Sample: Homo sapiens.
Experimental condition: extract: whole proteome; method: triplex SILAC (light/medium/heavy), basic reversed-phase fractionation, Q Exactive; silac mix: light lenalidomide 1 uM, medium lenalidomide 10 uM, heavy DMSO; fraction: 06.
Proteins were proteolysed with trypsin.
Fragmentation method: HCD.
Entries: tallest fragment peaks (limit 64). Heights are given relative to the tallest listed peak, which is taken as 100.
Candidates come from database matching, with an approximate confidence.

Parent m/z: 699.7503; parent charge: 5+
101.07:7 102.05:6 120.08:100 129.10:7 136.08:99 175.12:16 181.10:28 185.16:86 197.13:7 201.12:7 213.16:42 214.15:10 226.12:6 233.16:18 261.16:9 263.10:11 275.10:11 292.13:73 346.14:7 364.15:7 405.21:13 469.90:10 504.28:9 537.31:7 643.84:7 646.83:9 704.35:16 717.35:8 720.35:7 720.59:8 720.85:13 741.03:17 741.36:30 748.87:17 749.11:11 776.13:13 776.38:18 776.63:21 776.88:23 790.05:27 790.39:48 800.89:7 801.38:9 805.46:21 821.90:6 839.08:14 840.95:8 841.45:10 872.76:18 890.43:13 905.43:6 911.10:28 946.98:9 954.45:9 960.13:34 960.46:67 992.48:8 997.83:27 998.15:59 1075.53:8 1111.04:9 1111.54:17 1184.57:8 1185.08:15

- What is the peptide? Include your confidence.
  {"LVYQIFDTFFAEQIEKDDREDKENAFKR": 0.99}

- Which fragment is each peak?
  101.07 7 immonium Q
102.05 6 immonium E
120.08 100 immonium F
129.10 7 ?
136.08 99 immonium Y
175.12 16 y1
181.10 28 ?
185.16 86 a2
197.13 7 ?
201.12 7 ?
213.16 42 b2
214.15 10 ?
226.12 6 ?
233.16 18 ?
261.16 9 y4^2
263.10 11 int FD
275.10 11 ?
292.13 73 int YQ
346.14 7 int FDT-18
364.15 7 int FDT
405.21 13 int YQI
469.90 10 y11^3
504.28 9 b4
537.31 7 ?
643.84 7 ?
646.83 9 y10^2
704.35 16 y11^2
717.35 8 y17^3
720.35 7 ?
720.59 8 ?
720.85 13 ?
741.03 17 y18^3
741.36 30 y18^3 isotope
748.87 17 ?
749.11 11 ?
776.13 13 ?
776.38 18 ?
776.63 21 ?
776.88 23 ?
790.05 27 y19^3
790.39 48 y19^3 isotope
800.89 7 ?
801.38 9 ?
805.46 21 ?
821.90 6 ?
839.08 14 y20^3
840.95 8 ?
841.45 10 ?
872.76 18 y21^3
890.43 13 y14^2
905.43 6 ?
911.10 28 b22^3
946.98 9 y15^2
954.45 9 ?
960.13 34 y23^3
960.46 67 ?
992.48 8 ?
997.83 27 y24^3
998.15 59 y24^3 isotope
1075.53 8 y17^2
1111.04 9 y18^2
1111.54 17 y18^2 isotope
1184.57 8 y19^2
1185.08 15 y19^2 isotope

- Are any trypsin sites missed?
  4; cleavage was missed after K16, R19, K22 and K27.

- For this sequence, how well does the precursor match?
  That is an error of -0.1 ppm, since the calculated m/z is 699.7504.

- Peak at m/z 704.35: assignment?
  Peak m/z 704.35 -> y11^2: the last 11 residues (DREDKENAFKR), charge 2+.

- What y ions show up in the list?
  y1, y4, y10, y11, y14, y15, y17, y18, y19, y20, y21, y23 and y24.